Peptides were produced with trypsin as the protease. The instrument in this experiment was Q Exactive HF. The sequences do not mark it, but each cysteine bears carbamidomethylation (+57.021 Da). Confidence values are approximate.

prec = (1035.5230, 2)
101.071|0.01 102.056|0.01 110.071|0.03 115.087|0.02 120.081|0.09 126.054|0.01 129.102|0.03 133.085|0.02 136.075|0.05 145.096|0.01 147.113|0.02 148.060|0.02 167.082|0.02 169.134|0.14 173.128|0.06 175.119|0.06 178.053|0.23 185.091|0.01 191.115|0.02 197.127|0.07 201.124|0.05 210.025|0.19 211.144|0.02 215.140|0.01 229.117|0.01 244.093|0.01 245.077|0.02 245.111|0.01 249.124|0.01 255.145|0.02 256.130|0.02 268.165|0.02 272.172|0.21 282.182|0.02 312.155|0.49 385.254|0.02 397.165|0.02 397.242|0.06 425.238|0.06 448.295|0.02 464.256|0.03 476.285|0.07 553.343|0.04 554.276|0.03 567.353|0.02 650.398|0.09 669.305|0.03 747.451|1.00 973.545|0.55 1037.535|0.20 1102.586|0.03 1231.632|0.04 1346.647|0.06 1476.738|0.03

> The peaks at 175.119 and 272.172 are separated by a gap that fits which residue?
Subtraction gives 97.053, which matches the residue mass of proline (P) (97.053).

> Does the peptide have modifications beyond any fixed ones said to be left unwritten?
Nope.

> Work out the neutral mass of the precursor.
2069.031 Da, which is the difference m/z − 1.00728 multiplied by 2.

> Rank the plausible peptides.
- GLPVDIEDEEPEPPPAIPR, probability 0.99

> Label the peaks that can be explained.
imm(E) = 102.056; internal PV-CO = 169.134; y1 = 175.119; internal PV = 197.127; internal DI-CO = 201.124; internal LP = 211.144; internal DI = 229.117; internal ED = 245.077; y2-NH3 = 255.145; b3 = 268.165; y2 = 272.172; internal PAI = 282.182; internal PVD = 312.155; y3 = 385.254; internal LPVD = 425.238; b5-H2O = 464.256; internal PPPAI = 476.285; y5 = 553.343; y6 = 650.398; internal PVDIED = 669.305; y7 = 747.451; y9 = 973.545; y10 = 1102.586; y11 = 1231.632; y12 = 1346.647

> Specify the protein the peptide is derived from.
Mitogen-activated protein kinase kinase kinase kinase 1 (Map4k1, P70218), residues 297 to 315.

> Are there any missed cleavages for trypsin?
None were missed.